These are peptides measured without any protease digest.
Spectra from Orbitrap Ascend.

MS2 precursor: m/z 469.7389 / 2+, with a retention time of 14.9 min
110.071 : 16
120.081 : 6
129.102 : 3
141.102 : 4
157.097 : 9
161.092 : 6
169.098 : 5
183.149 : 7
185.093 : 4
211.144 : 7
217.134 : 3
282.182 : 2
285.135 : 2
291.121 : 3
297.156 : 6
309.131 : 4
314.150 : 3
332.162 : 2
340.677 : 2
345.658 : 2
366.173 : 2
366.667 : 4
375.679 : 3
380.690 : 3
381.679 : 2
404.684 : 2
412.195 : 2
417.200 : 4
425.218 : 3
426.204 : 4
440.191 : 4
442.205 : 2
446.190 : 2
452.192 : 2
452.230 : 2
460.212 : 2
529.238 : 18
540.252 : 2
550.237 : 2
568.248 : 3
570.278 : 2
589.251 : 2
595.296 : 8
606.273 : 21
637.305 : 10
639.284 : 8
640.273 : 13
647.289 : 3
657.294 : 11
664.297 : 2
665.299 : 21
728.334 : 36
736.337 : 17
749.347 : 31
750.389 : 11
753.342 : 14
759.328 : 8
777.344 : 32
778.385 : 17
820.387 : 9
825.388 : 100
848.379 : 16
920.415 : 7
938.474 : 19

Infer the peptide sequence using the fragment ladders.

With m/z 469.7389 and charge 2+, the precursor has a neutral mass of 937.463 Da.

y series, C-terminal end first, starting from the mass of water plus a proton (19.018):
y2 161.092: +142.074 = a gap consistent with A + A
y ion 442.205: +281.113 = a stretch that the mass alone does not identify
y ion 529.238: +87.033 = S
y ion 657.294: +128.056 = Q
y ion 728.334: +71.040 = A
y ion 825.388: +97.054 = P
Remainder from the last y ion to MH+: 113.08 = L/I

The b series goes from the N-terminus, and its starting value is a proton (1.007):
b2 211.144: +210.137 = a gap, perhaps L/I + P
b3 282.182: +71.038 = A
b ion 778.385: +496.203 = a stretch that the mass alone does not identify
Going from the last b ion to the whole peptide (MH+ minus water): 142.07 = a gap consistent with A + A

Sequence with mass gaps: LPAQS{281.113}{142.074}. Any L could be I.

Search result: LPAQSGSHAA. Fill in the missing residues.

GSH accounts for the 281.113 gap (calc. 281.112).
AA accounts for the 142.074 gap (calc. 142.074).
The peptide's calculated mass is 937.462 Da.

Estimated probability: 0.99
Ions assigned: imm(H) 110.07, internal-PA-CO 141.10, y_2+ 161.09, internal-PA 169.10, a_2+ 183.15, b_2+ 211.14, b_3+ 282.18, internal-PAQ 297.16, b_8-H2O++ 380.69, y_9-NH3++ 404.68, b_9++ 425.22, y_5+ 442.21, y_6+ 529.24, y_7-H2O+ 639.28, y_7-NH3+ 640.27, y_7+ 657.29, y_8+ 728.33, a_8+ 750.39, b_8+ 778.39, y_9+ 825.39, p+ 938.47
Another precursor seems to contribute: SPFHGNHAA [z=2] - b_2+ 185.09, b_3+ 332.16, y_4+ 412.20, y_6+ 606.27, y_7+ 753.34, b_7+ 777.34, b_8+ 848.38